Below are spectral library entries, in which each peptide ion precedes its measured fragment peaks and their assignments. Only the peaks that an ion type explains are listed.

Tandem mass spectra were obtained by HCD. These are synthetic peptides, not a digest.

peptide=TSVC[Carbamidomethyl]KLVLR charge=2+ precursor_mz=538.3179
  133.0425 : 9% <imm. C(cam)>
  161.0918 : 14% <a2>
  171.0754 : 8% <b2-H2O>
  175.1189 : 50% <y1>
  189.0865 : 32% <b2>
  260.1053 : 9% <int. VC[Carbamidomethyl]>
  270.1450 : 28% <b3-H2O>
  288.2025 : 19% <y2>
  289.1327 : 16% <int. C[Carbamidomethyl]K>
  387.2703 : 22% <y3>
  394.7436 : 51% <y6++>
  444.2785 : 45% <y7++>
  448.1877 : 6% <b4>
  478.7882 : 6% <y8-H2O++>
  487.7949 : 49% <y8++>
  500.3549 : 45% <y4>
  628.4496 : 55% <y5>
  689.3683 : 8% <b6>
  771.4549 : 6% <y6-NH3>
  788.4812 : 100% <y6>
  887.5521 : 44% <y7>
Assignment confidence: confident, 99%